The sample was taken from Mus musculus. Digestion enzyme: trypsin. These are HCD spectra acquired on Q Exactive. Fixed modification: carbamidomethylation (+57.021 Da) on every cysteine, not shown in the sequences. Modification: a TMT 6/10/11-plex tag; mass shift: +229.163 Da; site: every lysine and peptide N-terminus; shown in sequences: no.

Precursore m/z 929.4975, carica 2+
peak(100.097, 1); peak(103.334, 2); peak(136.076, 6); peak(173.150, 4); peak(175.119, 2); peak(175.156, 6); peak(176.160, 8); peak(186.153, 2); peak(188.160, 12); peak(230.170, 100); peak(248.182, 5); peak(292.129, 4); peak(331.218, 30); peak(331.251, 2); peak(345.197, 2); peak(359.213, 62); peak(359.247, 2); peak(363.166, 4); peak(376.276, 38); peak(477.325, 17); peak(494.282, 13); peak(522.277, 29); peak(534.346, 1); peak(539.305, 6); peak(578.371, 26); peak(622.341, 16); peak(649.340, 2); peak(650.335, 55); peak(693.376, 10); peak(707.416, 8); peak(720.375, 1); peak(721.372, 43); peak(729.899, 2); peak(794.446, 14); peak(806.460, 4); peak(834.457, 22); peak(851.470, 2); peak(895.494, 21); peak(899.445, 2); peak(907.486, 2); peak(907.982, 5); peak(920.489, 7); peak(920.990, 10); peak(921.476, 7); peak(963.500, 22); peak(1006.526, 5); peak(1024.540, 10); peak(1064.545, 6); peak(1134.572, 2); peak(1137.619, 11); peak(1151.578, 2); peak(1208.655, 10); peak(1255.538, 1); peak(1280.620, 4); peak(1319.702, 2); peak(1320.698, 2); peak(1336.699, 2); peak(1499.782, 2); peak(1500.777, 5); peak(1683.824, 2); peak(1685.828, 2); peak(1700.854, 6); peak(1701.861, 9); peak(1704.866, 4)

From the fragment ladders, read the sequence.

The precursor's neutral mass is 1856.980 Da, given m/z 929.4975 and charge 2+.

From the C-terminus, the y series, with water plus one proton (19.018) as its origin:
y1 376.276: +357.258 = K(+229.16)
y2 477.325: +101.049 = T
y3 578.371: +101.046 = T
y4 707.416: +129.045 = E
y5 794.446: +87.030 = S
y6 895.494: +101.048 = T
y7 1024.540: +129.046 = E
y8 1137.619: +113.079 = L/I
y9 1208.655: +71.036 = A
y11 1499.782: +291.127 = a gap that could be Q + Y
Mass difference, last y ion to MH+: 358.21 = E with the terminal +229.16

b series | from N-terminus | start H+ (1.007):
b1 359.213: +358.206 = E with the terminal +229.16
b2 522.277: +163.064 = Y
b3 650.335: +128.058 = Q
b4 721.372: +71.037 = A
b5 834.457: +113.085 = L/I
b6 963.500: +129.043 = E
b7 1064.545: +101.045 = T
b8 1151.578: +87.033 = S
b9 1280.620: +129.042 = E
From: last b ion; to: whole peptide (MH+ - H2O); difference: 559.36 = a stretch that the mass alone does not identify

Match: EYQALETSETTK, calculated mass 1856.977 Da. Telling L from I takes more than these masses.

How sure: 99%
Peak labels: [(376.276, "y1 +K"), (477.325, "y2 +T"), (578.371, "y3 +T"), (707.416, "y4 +E"), (794.446, "y5 +S"), (895.494, "y6 +T"), (1024.540, "y7 +E"), (1137.619, "y8 +L"), (1208.655, "y9 +A"), (1499.782, "y11 +YQ"), (359.213, "b1 +E"), (522.277, "b2 +Y"), (650.335, "b3 +Q"), (721.372, "b4 +A"), (834.457, "b5 +L"), (963.500, "b6 +E"), (1064.545, "b7 +T"), (1151.578, "b8 +S"), (1280.620, "b9 +E"), (359.247, "y1-NH3"), (1006.526, "y7-H2O"), (1319.702, "y10-NH3"), (331.218, "a1"), (494.282, "a2"), (622.341, "a3"), (693.376, "a4"), (806.460, "a5"), (920.489, "precursor-H2O^2+"), (920.990, "precursor-NH3^2+"), (292.129, "internal YQ"), (363.166, "internal YQA"), (136.076, "imm. Y"), (230.170, "cleaved tag"), (1320.698, "y10-NH3 M+1")]